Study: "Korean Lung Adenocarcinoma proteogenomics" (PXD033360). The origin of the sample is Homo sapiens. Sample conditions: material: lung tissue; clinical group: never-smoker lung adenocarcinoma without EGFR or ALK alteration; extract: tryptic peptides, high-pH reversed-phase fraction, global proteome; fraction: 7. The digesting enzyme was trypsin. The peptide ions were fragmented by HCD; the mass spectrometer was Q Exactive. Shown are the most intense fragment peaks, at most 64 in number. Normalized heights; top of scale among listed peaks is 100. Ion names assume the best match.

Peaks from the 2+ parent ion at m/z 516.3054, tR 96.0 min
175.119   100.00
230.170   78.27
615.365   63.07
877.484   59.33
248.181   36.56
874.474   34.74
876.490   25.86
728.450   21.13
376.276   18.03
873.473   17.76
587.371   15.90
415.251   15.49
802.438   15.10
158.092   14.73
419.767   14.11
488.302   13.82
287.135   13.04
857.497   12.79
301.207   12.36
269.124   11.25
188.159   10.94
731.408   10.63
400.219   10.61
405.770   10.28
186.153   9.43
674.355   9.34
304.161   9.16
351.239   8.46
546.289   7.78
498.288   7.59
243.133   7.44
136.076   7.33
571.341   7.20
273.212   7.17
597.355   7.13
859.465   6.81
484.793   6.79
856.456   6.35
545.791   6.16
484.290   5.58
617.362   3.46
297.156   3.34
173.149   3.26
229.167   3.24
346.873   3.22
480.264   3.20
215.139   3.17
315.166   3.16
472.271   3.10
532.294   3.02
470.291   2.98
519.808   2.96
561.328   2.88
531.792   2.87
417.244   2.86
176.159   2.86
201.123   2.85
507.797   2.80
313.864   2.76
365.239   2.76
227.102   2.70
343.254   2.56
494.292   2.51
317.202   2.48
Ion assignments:
158.092 y1-NH3+
175.119 y1+
230.170 intact tag
273.212 a1+
287.135 y2-NH3+
297.156 internal-NTV-H2O
301.207 b1+
304.161 y2+
315.166 internal-NTV
400.219 y3-NH3+
415.251 b2+
417.244 y3+
488.302 a3+
498.288 b3-H2O+
507.797 p-NH3++
587.371 a4+
597.355 b4-H2O+
615.365 b4+
617.362 y5+
728.450 b5+
731.408 y6+
857.497 b6+
Putative IDs:
1. [TMT6plex]-ANTVLER	0.90
PTMs: a TMT 6/10/11-plex tag on the N-terminus | Mass error: -1.1 ppm | Matched intensity: 52% | Protein match: Proton-transporting V-type ATPase complex assembly regulator TMEM9 (TMEM9, Q9P0T7) | Residues: 150-156 | Measured neutral mass: 1030.596 Da